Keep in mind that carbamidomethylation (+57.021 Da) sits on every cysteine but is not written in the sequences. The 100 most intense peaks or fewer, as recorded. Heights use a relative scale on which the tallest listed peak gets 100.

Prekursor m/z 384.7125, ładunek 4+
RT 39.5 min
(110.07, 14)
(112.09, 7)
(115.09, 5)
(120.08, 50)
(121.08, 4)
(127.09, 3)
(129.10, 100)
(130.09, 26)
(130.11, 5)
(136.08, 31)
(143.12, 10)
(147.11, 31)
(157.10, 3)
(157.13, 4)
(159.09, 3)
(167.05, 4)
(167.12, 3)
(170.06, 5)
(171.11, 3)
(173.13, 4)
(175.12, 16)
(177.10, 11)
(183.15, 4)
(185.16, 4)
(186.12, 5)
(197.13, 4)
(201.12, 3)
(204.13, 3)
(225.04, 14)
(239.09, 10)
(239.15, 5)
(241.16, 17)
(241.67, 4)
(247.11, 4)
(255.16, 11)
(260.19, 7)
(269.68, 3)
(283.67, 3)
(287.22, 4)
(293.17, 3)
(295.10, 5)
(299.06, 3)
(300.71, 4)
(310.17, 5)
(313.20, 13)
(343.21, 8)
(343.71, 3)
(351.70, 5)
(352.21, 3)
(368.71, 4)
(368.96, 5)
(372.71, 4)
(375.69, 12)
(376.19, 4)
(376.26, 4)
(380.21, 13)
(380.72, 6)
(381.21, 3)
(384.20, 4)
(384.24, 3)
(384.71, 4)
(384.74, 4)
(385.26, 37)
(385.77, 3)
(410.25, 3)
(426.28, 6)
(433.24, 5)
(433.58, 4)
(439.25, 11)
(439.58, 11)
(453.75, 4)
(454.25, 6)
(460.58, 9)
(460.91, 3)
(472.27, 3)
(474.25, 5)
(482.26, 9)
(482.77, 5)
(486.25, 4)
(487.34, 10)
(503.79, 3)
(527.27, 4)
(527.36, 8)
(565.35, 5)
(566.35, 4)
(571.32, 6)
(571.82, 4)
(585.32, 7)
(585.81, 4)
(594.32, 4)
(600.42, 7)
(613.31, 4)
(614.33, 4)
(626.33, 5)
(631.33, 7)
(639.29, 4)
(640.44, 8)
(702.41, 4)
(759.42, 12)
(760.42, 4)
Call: GVRLM[Oxidation]GFGHRVYK
Estimated confidence: firm
PTMs: oxidation on M5
Precursor error: +1.2 ppm
Share of listed intensity explained: 48%
Bonds covered: 10 of 12
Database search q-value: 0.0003
Precursor neutral mass: 1534.821 Da
Matched peaks: 110.07 = imm(H), 112.09 = imm(R-NH3), 120.08 = imm(F), 121.08 = imm(F) isotope, 129.10 = a2, 130.09 = y1-NH3, 130.11 = a2 isotope, 136.08 = imm(Y), 147.11 = y1, 157.10 = b2, 310.17 = y2, 313.20 = b3, 351.70 = y5++, 352.21 = y5++ isotope, 368.71 = parent-CH4SO++++, 368.96 = parent-CH4SO++++ isotope, 380.21 = y6++, 380.72 = y6++ isotope, 426.28 = b4, 453.75 = y7++, 460.58 = y11+++, 460.91 = y11+++ isotope, 482.26 = y8++, 482.77 = y8++ isotope, 565.35 = y4, 566.35 = y4 isotope, 613.31 = b6-NH3, 702.41 = y5, 759.42 = y6, 760.42 = y6 isotope

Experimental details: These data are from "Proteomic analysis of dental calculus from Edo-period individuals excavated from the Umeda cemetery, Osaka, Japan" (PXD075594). Calculus (<10 mg) decalcified with EDTA (Tryps-IN protocol); EDTA supernatant and washed pellet fractions digested with trypsin and Lys-C, C18 StageTip cleanup; LC-MS/MS on Orbitrap Q Exactive Plus. Conditions of this sample: organism: Homo sapiens; material: dental calculus (archaeological). Digestion enzyme: trypsin. Acquired on Q Exactive Plus with HCD.